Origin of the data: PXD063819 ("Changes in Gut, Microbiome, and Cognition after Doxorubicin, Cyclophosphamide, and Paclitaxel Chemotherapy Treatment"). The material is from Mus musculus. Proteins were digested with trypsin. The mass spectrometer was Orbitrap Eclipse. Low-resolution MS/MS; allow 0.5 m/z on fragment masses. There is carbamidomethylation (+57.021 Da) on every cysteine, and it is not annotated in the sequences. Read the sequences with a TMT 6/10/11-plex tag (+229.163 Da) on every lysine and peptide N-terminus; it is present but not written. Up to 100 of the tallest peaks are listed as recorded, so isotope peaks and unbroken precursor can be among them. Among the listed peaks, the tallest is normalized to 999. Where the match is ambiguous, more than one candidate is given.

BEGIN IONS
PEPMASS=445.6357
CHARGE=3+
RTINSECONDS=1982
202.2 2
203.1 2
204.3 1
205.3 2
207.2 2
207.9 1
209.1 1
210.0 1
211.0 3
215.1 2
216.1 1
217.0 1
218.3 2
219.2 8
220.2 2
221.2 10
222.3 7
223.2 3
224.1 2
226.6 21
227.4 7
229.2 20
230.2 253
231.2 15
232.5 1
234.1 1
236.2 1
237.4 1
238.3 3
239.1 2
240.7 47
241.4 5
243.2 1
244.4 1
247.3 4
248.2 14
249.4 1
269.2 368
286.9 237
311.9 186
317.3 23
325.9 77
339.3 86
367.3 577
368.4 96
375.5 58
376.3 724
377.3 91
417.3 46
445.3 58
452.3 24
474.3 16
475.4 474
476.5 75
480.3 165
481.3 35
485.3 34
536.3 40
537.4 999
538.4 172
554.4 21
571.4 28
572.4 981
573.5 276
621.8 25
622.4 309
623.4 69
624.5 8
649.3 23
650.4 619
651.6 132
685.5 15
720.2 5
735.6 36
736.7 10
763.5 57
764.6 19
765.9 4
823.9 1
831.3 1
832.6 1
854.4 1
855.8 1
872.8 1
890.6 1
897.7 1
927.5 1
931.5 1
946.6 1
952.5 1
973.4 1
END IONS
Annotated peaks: y1 +K (376.3), y2 +V (475.4), y3 +P (572.4), y3++ (286.9), y7++ (485.3), b1 +H (367.3), b2++ +I (240.7), b3 +G (537.4), b3++ (269.2), b4 +L (650.4), b4++ (325.9), b5 +I (763.5), y3-H2O (554.4), a1 (339.3), a2 (452.3), b2 or b7++ (480.3), b1 M+1 (368.4), y1 M+1 (377.3), y2 M+1 (476.5), b3 M+1 (538.4), y3 M+1 (573.5), b4 M+1 (651.6), b5 M+1 (764.6)
Rank 1: HIGLIPVK (very high)
Modifications: only the fixed ones; Molecular formula: C58[13C]8H113N13[15N]2O13; Calculated monoisotopic mass: 1333.8851 Da; Intensity explained: 82%; Cleavages seen: 7 of 7; Taxon: Mus musculus; Neutral mass: 1333.885 Da